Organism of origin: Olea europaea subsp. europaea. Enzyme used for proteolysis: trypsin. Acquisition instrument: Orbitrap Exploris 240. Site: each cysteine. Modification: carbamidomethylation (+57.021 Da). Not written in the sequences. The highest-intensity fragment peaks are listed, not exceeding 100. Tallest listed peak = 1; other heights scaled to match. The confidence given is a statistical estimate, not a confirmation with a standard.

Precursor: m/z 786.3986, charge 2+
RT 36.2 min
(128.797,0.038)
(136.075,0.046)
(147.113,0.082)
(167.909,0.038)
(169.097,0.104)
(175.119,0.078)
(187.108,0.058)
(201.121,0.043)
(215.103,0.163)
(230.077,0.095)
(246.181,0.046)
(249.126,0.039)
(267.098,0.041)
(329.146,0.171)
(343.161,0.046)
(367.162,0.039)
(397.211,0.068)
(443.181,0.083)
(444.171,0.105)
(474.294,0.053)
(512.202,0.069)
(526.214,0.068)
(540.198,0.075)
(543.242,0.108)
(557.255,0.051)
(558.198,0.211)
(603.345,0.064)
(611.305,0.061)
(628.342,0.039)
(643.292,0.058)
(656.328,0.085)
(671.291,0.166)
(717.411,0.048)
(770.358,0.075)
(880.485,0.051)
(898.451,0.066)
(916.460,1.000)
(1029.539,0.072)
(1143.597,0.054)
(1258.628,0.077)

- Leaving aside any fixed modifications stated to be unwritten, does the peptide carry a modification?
  No, there is none to report.

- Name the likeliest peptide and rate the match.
  VDVDNIPSEEDIVK (confidence 0.99)

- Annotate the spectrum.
  147.113 y1; 187.108 a2; 215.103 b2; 230.077 int(DN); 246.181 y2; 329.146 int(VDN); 343.161 int(DNI); 443.181 int(PSEE); 444.171 int(DVDN); 474.294 y4; 526.214 b5-NH3; 543.242 b5; 656.328 b6; 671.291 int(PSEEDI); 898.451 y8-H2O; 916.460 y8; 1029.539 y9; 1143.597 y10; 1258.628 y11

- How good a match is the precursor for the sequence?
  Theoretical m/z 786.3936; mass error +6.4 ppm.